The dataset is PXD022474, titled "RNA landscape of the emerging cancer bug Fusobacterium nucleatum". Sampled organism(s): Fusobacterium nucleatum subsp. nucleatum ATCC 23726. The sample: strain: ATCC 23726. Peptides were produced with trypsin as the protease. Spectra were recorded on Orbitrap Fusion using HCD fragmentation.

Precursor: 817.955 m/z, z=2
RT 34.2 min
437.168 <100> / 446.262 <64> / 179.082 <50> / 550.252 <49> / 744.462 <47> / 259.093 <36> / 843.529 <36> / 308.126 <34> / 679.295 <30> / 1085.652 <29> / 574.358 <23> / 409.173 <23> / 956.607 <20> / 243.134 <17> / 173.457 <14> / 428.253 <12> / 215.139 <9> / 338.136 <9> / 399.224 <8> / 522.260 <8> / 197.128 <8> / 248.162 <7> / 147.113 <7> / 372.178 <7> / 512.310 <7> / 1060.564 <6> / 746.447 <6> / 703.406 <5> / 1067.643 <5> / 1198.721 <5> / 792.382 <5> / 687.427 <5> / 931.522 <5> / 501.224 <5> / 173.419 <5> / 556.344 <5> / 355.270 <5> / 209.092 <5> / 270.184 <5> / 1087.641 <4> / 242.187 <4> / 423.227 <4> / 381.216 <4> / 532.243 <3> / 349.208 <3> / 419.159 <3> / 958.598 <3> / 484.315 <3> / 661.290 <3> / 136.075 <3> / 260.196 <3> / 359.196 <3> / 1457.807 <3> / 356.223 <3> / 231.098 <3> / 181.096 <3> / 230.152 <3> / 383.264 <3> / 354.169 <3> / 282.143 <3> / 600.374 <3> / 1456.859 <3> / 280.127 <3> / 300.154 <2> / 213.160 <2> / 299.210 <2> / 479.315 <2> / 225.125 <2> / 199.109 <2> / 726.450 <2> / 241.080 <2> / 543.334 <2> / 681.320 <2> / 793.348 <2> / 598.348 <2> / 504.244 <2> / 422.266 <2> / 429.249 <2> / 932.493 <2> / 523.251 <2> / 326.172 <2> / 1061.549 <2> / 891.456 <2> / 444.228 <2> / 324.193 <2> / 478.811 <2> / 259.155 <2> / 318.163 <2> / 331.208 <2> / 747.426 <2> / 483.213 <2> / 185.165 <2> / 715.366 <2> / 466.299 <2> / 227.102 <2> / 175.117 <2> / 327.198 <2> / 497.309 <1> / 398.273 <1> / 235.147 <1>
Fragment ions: 147.113 -> y1 +K, 248.162 -> y2 +T, 349.208 -> y3 +T, 446.262 -> y4 +P, 574.358 -> y5 +K, 687.427 -> y6 +I, 744.462 -> y7 +G, 843.529 -> y8 +V, 422.266 -> y8 2+, 956.607 -> y9 +I, 478.811 -> y9 2+, 1085.652 -> y10 +E, 543.334 -> y10 2+, 1198.721 -> y11 +I, 308.126 -> b3 +VGE(+21.98), 437.168 -> b4 +E, 550.252 -> b5 +I, 679.295 -> b6 +E, 792.382 -> b7 +I, 891.456 -> b8 +V, 1061.549 -> b10 +GI, 230.152 -> y2-H2O, 428.253 -> y4-H2O, 556.344 -> y5-H2O, 726.450 -> y7-H2O, 1067.643 -> y10-H2O, 419.159 -> b4-H2O, 532.243 -> b5-H2O, 661.290 -> b6-H2O, 280.127 -> a3, 409.173 -> a4, 181.096 -> int PT-H2O, 185.165 -> int IV-CO, 199.109 -> int PT, 213.160 -> int IV, 215.139 -> int EI-CO, 225.125 -> int EI-H2O, 242.187 -> int IK, 243.134 -> int EI, 270.184 -> int IVG, 282.143 -> int PTT-H2O, 299.210 -> int GIK, 300.154 -> int PTT, 354.169 -> int EIE-H2O, 372.178 -> int EIE, 383.264 -> int IVGI, 399.224 -> int EIVG
Putative peptide: VGEEIEIVGIKPTTK with a sodium ion in place of a proton (+21.982 Da) (unlocalised)
Reliability: very likely, 90%
Taxon: Fusobacterium nucleatum